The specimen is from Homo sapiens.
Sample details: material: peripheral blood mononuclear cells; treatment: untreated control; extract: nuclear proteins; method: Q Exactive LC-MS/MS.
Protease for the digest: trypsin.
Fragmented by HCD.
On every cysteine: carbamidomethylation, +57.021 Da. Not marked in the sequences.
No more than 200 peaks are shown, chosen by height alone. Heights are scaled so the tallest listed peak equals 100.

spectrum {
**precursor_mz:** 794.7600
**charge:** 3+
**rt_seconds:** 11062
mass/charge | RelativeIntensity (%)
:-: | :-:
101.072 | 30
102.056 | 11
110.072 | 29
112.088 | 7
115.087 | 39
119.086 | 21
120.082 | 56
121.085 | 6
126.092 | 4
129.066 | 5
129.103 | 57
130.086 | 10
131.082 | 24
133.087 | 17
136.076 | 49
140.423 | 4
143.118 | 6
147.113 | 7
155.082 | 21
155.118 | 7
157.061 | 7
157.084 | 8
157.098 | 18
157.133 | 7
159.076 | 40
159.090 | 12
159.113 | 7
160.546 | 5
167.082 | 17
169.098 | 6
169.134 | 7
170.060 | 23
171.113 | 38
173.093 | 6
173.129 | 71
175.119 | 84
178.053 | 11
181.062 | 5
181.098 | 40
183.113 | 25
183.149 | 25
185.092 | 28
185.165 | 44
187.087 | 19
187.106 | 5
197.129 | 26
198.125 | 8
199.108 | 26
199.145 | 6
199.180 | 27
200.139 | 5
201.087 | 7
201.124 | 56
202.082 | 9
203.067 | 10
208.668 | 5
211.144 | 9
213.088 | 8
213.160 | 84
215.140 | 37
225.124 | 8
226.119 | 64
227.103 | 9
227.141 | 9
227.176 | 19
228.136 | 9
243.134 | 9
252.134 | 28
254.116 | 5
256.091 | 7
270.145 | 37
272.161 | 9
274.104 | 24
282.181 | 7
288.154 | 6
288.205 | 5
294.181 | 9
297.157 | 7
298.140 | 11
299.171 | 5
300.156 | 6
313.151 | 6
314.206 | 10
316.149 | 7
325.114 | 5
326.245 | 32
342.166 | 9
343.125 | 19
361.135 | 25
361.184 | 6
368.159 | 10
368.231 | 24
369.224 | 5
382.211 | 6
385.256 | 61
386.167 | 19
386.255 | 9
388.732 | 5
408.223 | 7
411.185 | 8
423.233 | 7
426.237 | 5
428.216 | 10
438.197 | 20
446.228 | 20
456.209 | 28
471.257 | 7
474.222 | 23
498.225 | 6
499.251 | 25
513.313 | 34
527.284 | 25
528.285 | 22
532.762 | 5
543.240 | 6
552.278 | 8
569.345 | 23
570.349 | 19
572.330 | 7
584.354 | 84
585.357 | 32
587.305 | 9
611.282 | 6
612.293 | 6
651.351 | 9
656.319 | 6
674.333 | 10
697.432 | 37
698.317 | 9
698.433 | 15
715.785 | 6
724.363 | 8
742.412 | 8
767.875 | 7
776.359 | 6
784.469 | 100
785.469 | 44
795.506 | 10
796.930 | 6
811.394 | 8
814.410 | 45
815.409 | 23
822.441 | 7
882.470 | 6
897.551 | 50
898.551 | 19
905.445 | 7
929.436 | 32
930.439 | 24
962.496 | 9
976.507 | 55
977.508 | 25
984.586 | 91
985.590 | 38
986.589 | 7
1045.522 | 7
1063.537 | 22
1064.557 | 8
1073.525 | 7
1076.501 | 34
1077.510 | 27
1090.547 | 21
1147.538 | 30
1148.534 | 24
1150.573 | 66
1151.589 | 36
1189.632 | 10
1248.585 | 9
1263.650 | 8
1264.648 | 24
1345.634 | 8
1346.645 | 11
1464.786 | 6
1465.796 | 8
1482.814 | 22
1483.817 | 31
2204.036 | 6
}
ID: SADSLLSPQPSSNLSLSLAQPLR via the M+1 peak, 60%; or SADSLLSPQPSSN(deam)LSLSLAQPLR, 30%
Measured neutral mass: 2381.258 Da (M+1 peak)
Fragment ions, taking the likeliest candidate: y_7+ = 784.469, y_9+ = 984.586, y_5+ = 584.354, y_1+ = 175.119, y_3+ = 385.256, y_8+ = 897.551, y_7+ M+1 = 785.469, b_2+ = 159.076, y_9+ M+1 = 985.590, internal SLS-H2O = 270.145, y_6+ = 697.432, y_4+ = 513.313, y_5+ M+1 = 585.357, y_14+ M+1 = 1483.817, immonium Q = 101.072, b_5-H2O+ = 456.209, internal PSSNL = 499.251, b_4+ = 361.135, y_3-NH3+ = 368.231, a_2+ = 131.082, b_3+ = 274.104, b_5+ = 474.222, y_14+ = 1482.814, a_5+ = 446.228, y_8+ M+1 = 898.551, b_4-H2O+ = 343.125, internal PSSN = 386.167, y_6+ M+1 = 698.433, internal DSL-H2O = 298.140, b_7+ = 674.333, internal SLL = 314.206, internal SLA = 272.161, b_6+ = 587.305, y_14-NH3+ = 1465.796, b_3-H2O+ = 256.091, immonium R-NH3 = 112.088, y_9+ M+2 = 986.589, internal AQP = 297.157, internal DSL = 316.149, internal PQPSSN = 611.282, internal SPQ = 313.151, internal SLS = 288.154, b_7-H2O+ = 656.319, y_2+ = 288.205, internal LSPQ = 426.237